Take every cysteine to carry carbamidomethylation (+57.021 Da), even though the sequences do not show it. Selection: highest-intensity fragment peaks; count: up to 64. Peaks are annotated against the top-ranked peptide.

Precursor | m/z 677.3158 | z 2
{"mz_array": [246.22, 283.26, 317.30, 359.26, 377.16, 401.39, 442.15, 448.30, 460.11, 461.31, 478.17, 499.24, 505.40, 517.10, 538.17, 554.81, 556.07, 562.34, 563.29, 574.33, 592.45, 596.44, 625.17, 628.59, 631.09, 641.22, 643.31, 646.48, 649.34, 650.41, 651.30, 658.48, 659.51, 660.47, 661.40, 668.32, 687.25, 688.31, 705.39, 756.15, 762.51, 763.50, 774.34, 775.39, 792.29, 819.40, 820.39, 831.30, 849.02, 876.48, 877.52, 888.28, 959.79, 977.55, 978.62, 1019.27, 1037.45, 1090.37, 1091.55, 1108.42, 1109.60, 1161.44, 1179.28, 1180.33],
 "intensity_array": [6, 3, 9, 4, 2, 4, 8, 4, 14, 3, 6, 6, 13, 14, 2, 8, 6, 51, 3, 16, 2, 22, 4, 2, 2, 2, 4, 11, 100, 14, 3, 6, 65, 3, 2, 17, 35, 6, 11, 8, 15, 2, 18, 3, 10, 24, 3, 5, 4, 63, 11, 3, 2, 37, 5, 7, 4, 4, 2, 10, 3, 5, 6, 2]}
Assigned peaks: 649.34 y7, 876.48 y10, 562.34 y6, 977.55 y11, 687.25 b8-18, 819.40 y9, 596.44 y13-18^2, 774.34 b9-18, 668.32 parent-18^2, 574.33 b7-18, 762.51 y8, 460.11 b5-18, 650.41 y7+i, 517.10 b6-18, 505.40 y5, 877.52 y10+i, 705.39 b8, 792.29 b9, 1108.42 b13 or y12, 317.30 y3, 554.81 y12^2, 688.31 b8-18+i, 478.17 b5, 1161.44 b14-18, 831.30 b10-18, 978.62 y11+i, 448.30 y4, 359.26 b4-18, 1037.45 b12, 563.29 y6+i, 820.39 y9+i, 775.39 b9-18+i, 377.16 b4, 763.50 y8+i, 592.45 b7
Proposed sequence: SGTMTGGISGGMAAR
Estimated confidence: 99%
Mods: none
Molecular formula: C52H92N18O20S2
Precursor mass error: -0.5 ppm
Share of listed intensity explained: 75%
Bonds covered: 10 of 14
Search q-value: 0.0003
Observed mass: 1352.617 Da
Residues the ladder does not order: S1-T3, A13-R15

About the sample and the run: Derived from Oryza sativa. Recorded for this sample: material: undifferentiated cultured cells; extract: tryptic digest. The proteins were cleaved with trypsin. Instrument | LTQ Orbitrap. Low-resolution MS/MS; allow 0.5 m/z on fragment masses.